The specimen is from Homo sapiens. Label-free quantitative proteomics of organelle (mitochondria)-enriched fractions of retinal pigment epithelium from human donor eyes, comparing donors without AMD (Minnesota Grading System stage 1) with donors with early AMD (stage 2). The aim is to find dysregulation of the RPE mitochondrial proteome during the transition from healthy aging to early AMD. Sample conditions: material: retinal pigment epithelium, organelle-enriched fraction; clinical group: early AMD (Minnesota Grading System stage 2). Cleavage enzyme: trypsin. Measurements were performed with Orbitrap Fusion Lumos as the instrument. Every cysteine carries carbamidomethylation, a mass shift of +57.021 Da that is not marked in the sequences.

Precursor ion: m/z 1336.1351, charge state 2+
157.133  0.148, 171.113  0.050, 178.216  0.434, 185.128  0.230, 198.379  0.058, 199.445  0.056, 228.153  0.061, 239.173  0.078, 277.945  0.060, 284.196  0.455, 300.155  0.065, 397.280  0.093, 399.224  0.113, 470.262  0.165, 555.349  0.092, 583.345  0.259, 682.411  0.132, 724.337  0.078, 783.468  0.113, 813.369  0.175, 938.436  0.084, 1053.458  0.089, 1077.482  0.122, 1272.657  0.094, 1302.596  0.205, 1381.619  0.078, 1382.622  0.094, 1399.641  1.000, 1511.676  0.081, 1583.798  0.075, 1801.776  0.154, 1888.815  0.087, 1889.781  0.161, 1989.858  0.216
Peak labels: 813.369: y7, 1077.482: y9, 1302.596: y11, 1399.641: y12, 1801.776: y16, 1888.815: y17, 1989.858: y18, 185.128: b2, 284.196: b3, 397.280: b4, 583.345: b6, 682.411: b7, 783.468: b8, 1382.622: y12-NH3, 157.133: a2, 555.349: a6, 171.113: int(IG), 300.155: int(IGE), 399.224: int(VIGE), 724.337: int(PPQTYH)
Top candidate: ALVIGEVTSGGCQPPQTYHVDDTNL
Confidence in the match: 0.90
Chemical formula: C114H179N31O41S; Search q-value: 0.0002; Source protein: Retinol-binding protein 3 (RBP3, P10745); Protein's organism: Homo sapiens; Specificity: one end was not made by the enzyme